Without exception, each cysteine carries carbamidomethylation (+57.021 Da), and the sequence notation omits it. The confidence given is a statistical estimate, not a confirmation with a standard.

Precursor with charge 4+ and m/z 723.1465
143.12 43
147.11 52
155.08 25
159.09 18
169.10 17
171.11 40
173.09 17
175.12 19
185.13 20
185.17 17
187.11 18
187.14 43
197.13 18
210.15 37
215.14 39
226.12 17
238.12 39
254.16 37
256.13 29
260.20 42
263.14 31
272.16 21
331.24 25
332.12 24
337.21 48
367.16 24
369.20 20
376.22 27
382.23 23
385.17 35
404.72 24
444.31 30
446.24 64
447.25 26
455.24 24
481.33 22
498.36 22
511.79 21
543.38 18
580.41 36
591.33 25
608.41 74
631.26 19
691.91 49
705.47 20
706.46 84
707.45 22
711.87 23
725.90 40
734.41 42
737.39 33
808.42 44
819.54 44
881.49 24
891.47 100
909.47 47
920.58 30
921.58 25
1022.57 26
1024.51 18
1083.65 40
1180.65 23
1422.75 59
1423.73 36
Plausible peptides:
* PRPGVTEATITGLEPGTEYTIYVIALK, probability 99%
Mods: none; Theoretical neutral mass: 2888.5535 Da; Mass error: +1.2 ppm; Intensity explained: 67%; Observed mass: 2888.557 Da
Peak identities: 143.12 is internal-GL-CO; 147.11 is y1; 155.08 is internal-PG; 171.11 is internal-GL; 173.09 is internal-AT; 185.13 is internal-IA; 187.14 is internal-TI-CO; 197.13 is internal-TI-H2O; 215.14 is internal-TI; 238.12 is internal-PGT-H2O; 254.16 is b2; 256.13 is internal-PGT; 260.20 is y2; 263.14 is internal-YV; 272.16 is internal-ITG; 331.24 is y3; 369.20 is b7++; 376.22 is internal-IYV; 404.72 is b8++; 444.31 is y4; 446.24 is b9-H2O++; 455.24 is b9++; 511.79 is b10++; 543.38 is y5; 591.33 is b6-NH3; 706.46 is y6; 711.87 is b14++; 725.90 is y13-NH3++; 734.41 is y13++; 737.39 is b7; 808.42 is b8; 819.54 is y7; 891.47 is b9-H2O; 909.47 is b9; 920.58 is y8; 1022.57 is b10; 1083.65 is y9; 1180.65 is b12; 1422.75 is b14

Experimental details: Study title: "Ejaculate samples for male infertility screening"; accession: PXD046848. Biological source: Homo sapiens. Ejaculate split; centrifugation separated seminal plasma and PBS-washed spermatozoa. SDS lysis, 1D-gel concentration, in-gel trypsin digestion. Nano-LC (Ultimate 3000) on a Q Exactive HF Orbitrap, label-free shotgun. Sample details: material: spermatozoa; clinical group: healthy normozoospermic fertile. The digestion used trypsin. MS used: Q Exactive HF.